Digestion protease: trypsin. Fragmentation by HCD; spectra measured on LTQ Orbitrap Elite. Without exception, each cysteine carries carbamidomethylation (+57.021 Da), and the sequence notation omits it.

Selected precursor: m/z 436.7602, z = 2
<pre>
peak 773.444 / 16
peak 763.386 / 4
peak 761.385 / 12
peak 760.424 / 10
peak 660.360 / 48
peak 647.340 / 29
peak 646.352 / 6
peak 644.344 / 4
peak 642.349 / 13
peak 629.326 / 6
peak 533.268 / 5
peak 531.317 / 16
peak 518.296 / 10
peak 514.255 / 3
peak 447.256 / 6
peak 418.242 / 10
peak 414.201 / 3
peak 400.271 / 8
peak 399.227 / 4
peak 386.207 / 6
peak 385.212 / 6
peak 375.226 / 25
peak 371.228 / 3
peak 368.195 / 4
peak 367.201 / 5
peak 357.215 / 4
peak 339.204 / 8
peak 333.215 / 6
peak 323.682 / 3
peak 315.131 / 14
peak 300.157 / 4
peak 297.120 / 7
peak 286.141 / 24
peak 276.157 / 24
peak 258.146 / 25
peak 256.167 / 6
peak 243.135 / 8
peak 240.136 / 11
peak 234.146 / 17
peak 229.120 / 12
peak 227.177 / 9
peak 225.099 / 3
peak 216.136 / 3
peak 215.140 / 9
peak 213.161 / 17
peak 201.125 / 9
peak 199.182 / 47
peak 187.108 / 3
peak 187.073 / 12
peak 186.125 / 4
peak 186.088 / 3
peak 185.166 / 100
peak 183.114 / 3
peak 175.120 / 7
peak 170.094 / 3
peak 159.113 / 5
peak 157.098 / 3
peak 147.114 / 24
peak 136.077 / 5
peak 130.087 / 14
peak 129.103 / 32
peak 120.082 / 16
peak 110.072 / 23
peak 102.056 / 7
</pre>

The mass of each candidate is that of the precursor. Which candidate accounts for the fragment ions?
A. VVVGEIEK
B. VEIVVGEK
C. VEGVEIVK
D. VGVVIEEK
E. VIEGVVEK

E
How many b and y ions match? 3 for A, 5 for B, 6 for C, 5 for D and 8 for E.

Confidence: 99%
Assigned peaks:
imm E 102.06
y1-H2O 129.10
y1-NH3 130.09
y1 147.11
int(GV) 157.10
a2 185.17
int(EG) 187.07
int(VE-CO) 201.13
b2 213.16
int(IE-CO) 215.14
int(VE) 229.12
int(IE) 243.14
int(GVV) 256.17
y2-H2O 258.15
y2 276.16
int(EGV) 286.14
int(IEG) 300.16
y3-H2O 357.22
y3 375.23
int(EGVV) 385.21
b4 399.23
y5 531.32
y6-H2O 642.35
y6 660.36
y7 773.44